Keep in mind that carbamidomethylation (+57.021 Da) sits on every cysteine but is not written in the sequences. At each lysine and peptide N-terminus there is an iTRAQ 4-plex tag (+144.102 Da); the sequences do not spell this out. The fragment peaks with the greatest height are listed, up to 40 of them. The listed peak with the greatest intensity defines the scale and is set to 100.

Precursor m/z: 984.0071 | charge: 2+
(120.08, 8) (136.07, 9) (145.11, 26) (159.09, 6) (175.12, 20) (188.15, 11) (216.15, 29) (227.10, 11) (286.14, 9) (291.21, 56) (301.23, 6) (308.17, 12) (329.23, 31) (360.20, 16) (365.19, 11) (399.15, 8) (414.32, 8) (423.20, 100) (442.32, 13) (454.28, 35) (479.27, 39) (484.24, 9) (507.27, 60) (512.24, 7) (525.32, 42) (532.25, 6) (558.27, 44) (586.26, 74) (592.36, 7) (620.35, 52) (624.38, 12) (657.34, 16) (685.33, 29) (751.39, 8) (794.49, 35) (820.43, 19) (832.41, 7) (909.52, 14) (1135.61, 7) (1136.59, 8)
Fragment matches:
- 291.21: y1
- 454.28: y2
- 525.32: y3
- 624.38: y4
- 794.49: y6
- 308.17: b1
- 423.20: b2
- 586.26: b3
- 685.33: b4
- 832.41: b5
- 558.27: a3
- 657.34: a4
- 227.10: PE internal
- 120.08: imm F
- 136.07: imm Y
- 145.11: intact tag
Match: YDYVFPENGLVAYK picked at isotope +1
Reliability: fairly high, 90%
Alternative assignments: none in contention
Modified residues: only the fixed ones; Elemental formula: C89[13C]6H136N18[15N]2O25; Calculated mass: 1965.0127 Da; Bonds covered: 10 of 13; Precursor neutral mass: 1966.000 Da (M+1 peak)

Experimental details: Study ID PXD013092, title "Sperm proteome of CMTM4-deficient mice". Species sampled: Mus musculus. Sample details: material: sperm; itraq mix: Cmtm4 knockout and wild type. Digestion protease: trypsin. Data were collected on Q Exactive.